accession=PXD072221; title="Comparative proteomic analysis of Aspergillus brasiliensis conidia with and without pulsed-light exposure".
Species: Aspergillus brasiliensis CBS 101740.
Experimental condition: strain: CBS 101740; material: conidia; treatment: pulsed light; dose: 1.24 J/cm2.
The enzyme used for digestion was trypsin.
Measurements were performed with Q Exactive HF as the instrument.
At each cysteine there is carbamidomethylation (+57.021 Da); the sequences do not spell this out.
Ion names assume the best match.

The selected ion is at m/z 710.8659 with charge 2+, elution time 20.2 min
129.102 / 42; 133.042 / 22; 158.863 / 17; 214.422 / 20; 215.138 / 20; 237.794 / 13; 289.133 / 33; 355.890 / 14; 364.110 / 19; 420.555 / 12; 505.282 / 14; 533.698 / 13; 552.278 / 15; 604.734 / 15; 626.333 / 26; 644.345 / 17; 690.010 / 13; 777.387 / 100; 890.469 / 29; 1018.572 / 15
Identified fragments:
552.278  y5
777.387  y7
890.469  y8
1018.572  y9
644.345  b5
129.102  y1-H2O
626.333  b5-H2O
215.138  a2
289.133  CK internal
133.042  imm C(cam)
First choice: ELCKLPQGQGYK
Probability correct: 90%
Modified residues: only the fixed ones
Matched intensity: 68%
Cleavages seen: 4 of 11